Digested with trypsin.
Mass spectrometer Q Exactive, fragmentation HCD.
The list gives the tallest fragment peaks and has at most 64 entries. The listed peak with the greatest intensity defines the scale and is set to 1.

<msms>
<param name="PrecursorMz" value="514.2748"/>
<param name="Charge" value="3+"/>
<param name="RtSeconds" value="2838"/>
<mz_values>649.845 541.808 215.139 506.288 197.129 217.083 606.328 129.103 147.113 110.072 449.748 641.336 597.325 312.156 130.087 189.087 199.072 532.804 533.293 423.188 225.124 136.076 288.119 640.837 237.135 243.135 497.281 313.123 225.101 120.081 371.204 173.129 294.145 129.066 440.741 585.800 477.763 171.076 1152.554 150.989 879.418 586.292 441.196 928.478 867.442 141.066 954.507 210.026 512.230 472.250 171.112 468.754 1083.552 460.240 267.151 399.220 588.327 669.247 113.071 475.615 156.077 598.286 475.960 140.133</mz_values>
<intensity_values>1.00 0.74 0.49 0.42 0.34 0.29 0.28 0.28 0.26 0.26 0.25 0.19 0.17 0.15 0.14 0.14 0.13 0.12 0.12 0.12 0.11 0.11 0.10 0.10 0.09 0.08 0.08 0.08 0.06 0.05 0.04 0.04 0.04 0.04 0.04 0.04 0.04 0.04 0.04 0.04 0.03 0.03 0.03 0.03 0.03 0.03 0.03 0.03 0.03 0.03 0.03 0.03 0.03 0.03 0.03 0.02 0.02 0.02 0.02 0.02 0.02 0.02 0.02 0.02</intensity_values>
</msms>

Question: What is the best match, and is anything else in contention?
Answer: ELSEALTRNGVSHK [99%]

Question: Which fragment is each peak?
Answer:
ion	m/z
y1 +K	147.11
y3 +SH	371.20
y6 +NGV	641.34
y7++ +R	399.22
y8++ +T	449.75
y9++ +L	506.29
y10++ +A	541.81
y11++ +E	606.33
y12++ +S	649.85
b2 +EL	243.14
y1-H2O	129.10
y1-NH3	130.09
y8-H2O++	440.74
y9-H2O++	497.28
y10-H2O++	532.80
y10-NH3++	533.29
y11-H2O++	597.33
y12-H2O++	640.84
b2-H2O	225.12
b3-H2O	312.16
b4-H2O	441.20
b5-H2O	512.23
a2	215.14
internal-SE-CO	189.09
internal-SE-H2O	199.07
internal-SE	217.08
internal-SEA	288.12
imm. H	110.07

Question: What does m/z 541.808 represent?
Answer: m/z: 541.808 | Ion: y10++ | Description: the last 10 residues (ALTRNGVSHK), charge 2+

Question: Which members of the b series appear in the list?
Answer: b2.

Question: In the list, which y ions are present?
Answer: y1, y3, y6, y7, y8, y9, y10, y11 and y12.